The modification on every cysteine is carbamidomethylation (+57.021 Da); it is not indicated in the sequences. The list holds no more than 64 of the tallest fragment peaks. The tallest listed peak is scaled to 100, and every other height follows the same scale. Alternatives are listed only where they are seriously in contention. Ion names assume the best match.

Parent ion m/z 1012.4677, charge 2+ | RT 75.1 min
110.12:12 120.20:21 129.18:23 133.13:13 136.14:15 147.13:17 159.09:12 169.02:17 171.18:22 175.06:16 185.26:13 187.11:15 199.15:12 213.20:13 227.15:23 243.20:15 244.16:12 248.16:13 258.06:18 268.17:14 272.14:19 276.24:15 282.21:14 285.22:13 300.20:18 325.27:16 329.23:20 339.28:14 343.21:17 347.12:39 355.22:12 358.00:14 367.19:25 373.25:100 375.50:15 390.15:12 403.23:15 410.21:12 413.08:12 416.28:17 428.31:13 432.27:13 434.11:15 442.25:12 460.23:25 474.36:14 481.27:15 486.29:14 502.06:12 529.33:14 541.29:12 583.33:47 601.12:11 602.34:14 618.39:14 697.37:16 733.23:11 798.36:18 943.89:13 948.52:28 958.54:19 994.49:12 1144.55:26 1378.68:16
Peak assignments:
147.13,y1
276.24,y2
373.25,y3
486.29,y4
583.33,y5
697.37,y6
798.36,y7
958.54,y8
1144.55,y9
1378.68,y11
171.18,b2
300.20,b3
460.23,b4
733.23,b7
129.18,y1-H2O
355.22,y3-H2O
282.21,b3-H2O
442.25,b4-H2O
529.33,b5-H2O
272.14,a3
432.27,a4
618.39,a6
120.20,F immonium
159.09,W immonium
Candidates, best first: {"IGECSVSFWCTNPLPEK": 0.99}
Molecular formula: C89H134N22O28S2
Cleavages seen: 14 of 16
Measured neutral mass: 2022.921 Da
Residues the ladder does not order: I1-G2, S5-V6

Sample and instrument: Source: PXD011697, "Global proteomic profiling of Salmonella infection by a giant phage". The sample is from Salmonella phage SPN3US. Recorded for this sample: material: cells; medium: M9CA medium with glucose. Peptides were generated by digestion with trypsin. MS instrument: Orbitrap Fusion Lumos. Fragment m/z values are accurate only to about 0.5.